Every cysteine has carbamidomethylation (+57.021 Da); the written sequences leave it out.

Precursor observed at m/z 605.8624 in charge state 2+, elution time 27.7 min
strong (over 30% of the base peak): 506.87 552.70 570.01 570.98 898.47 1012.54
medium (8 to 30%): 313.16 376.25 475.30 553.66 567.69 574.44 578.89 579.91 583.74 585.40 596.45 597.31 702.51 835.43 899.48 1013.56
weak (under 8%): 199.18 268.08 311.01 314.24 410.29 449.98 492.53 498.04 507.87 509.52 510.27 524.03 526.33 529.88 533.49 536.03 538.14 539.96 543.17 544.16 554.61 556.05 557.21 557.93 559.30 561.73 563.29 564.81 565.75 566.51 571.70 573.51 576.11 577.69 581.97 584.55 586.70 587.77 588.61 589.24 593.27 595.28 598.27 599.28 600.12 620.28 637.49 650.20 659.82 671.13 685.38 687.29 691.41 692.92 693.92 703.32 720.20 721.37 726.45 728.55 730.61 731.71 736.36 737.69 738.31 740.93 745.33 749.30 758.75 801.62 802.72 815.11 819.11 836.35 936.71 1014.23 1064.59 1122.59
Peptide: VVNPVQVVTQK
Est. probability: 0.99
PTMs: none
Molecular formula: C54H95N15O16
Monoisotopic mass: 1209.7081 Da
Error: +1.8 ppm
Cleavages seen: 9 of 10
Protein: Carbamoyl phosphate synthase small chain (carA, A0AAC9QTG3)
Residues: 158-168
Taxon: Eubacterium limosum
Observed mass: 1209.710 Da
Annotated peaks:
| m/z | ion |
|---|---|
| 376.25 | y3 |
| 475.30 | y4 |
| 574.44 | y5 |
| 702.51 | y6 |
| 801.62 | y7 |
| 898.47 | y8 |
| 1012.54 | y9 |
| 506.87 | y9++ |
| 199.18 | b2 |
| 313.16 | b3 |
| 410.29 | b4 |
| 509.52 | b5 |
| 637.49 | b6 |
| 736.36 | b7 |
| 835.43 | b8 |
| 936.71 | b9 |
| 1064.59 | b10 |
| 703.32 | y6 isotope |
| 802.72 | y7 isotope |
| 836.35 | b8 isotope |
| 899.48 | y8 isotope |
| 1013.56 | y9 isotope |

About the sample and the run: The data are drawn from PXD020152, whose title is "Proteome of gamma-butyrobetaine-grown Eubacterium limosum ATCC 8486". Organism(s): Eubacterium limosum. Recorded for this sample: strain: ATCC 8486; genome: CP019962.1; material: cells; treatment: gamma-butyrobetaine as growth substrate; dose: 50 mM; medium: defined anaerobic low salt medium. Peptides were produced with trypsin as the protease. Note that the instrument was Orbitrap Fusion. The fragment scans are low resolution (about ±0.5 m/z).